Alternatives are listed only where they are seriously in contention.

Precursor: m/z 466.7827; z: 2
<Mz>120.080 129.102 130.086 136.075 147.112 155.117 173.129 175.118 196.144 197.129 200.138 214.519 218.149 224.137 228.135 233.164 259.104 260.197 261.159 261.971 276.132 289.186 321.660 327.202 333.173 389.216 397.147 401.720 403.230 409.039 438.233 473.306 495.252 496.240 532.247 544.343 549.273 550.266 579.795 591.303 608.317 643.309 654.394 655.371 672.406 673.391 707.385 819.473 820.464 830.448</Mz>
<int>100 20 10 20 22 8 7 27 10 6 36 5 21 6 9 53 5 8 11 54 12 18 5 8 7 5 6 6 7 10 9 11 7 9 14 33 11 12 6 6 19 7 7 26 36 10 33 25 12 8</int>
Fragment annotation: {"147.112": "y1", "218.149": "y2", "289.186": "y3", "473.306": "y5", "544.343": "y6", "672.406": "y7", "819.473": "y8", "261.159": "b2", "389.216": "b3", "129.102": "y1-H2O", "130.086": "y1-NH3", "200.138": "y2-H2O", "655.371": "y7-NH3", "233.164": "a2", "276.132": "internal-FQ", "327.202": "internal-AALA", "120.080": "imm(F)"}
Potential peptides:
1. IFQAALAAK 99%
Modified residues: none; Calculated mass: 931.5491 Da; Explained intensity: 54%; Cleavages seen: 7 of 8; Residues the ladder does not order: A5-L6

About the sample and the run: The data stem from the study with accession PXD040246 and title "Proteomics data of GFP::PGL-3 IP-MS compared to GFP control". The sample under study is from Caenorhabditis elegans. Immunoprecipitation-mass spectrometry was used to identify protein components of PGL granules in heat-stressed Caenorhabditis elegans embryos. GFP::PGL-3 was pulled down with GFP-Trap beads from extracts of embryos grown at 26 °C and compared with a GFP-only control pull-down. Recorded for this sample: material: embryos; treatment: heat stress (26 °C); extract: GFP-Trap immunoprecipitation. Digestion: trypsin. Tandem mass spectra were obtained on Orbitrap Exploris 480 by means of HCD fragmentation.